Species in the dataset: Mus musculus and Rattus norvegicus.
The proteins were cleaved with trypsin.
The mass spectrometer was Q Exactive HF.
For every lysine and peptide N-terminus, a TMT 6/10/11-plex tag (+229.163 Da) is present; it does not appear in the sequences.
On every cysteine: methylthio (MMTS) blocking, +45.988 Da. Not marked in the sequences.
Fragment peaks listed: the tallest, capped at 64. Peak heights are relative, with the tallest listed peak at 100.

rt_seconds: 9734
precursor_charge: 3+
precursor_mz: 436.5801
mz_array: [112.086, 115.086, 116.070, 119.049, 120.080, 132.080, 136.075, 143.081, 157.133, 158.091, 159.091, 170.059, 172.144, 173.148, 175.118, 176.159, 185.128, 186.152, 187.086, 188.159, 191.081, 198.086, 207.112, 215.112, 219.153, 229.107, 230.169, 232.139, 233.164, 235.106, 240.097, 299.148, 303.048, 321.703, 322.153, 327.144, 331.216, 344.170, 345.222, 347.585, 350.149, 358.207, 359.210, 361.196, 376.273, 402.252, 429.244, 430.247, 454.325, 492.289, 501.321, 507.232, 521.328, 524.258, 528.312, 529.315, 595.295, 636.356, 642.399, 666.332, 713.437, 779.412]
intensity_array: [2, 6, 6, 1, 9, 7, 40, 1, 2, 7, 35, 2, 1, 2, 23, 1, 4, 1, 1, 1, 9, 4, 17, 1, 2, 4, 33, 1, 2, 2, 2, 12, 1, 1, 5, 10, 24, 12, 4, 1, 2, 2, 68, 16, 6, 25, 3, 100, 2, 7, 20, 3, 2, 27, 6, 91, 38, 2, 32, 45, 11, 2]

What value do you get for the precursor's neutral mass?
Taking the proton mass 1.00728 off the m/z and then multiplying by 3 gives 1306.718 Da.

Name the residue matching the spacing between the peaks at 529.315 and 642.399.
The observed gap, 113.084, agrees with the residue mass of leucine or isoleucine (L/I), 113.084.

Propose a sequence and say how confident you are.
* EAVLAAYWR, probability 0.99

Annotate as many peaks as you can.
b2 430.247, b3 529.315, b1 359.210, y5 666.332, Y immonium 136.075, y4 595.295, W immonium 159.091, intact tag 230.169, b4 642.399, y3 524.258, a2 402.252, a1 331.216, y1 175.118, a3 501.321, AY-CO internal 207.112, y2 361.196, y2-NH3 344.170, b5 713.437, y1-NH3 158.091, AA-CO internal 115.086, YW-CO internal 322.153, LA internal 185.128, y3-NH3 507.232, y6 779.412, R-NH3 immonium 112.086, YW internal 350.149, AY internal 235.106, LA-CO internal 157.133, AA internal 143.081

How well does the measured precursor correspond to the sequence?
Taking 436.5818 as the calculated m/z, the error equals -4.0 ppm.

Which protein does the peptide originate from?
Fatty acid synthase (Fasn, P19096, Mus musculus), residues 598 to 606; the same sequence is also encoded elsewhere (other genes: 1).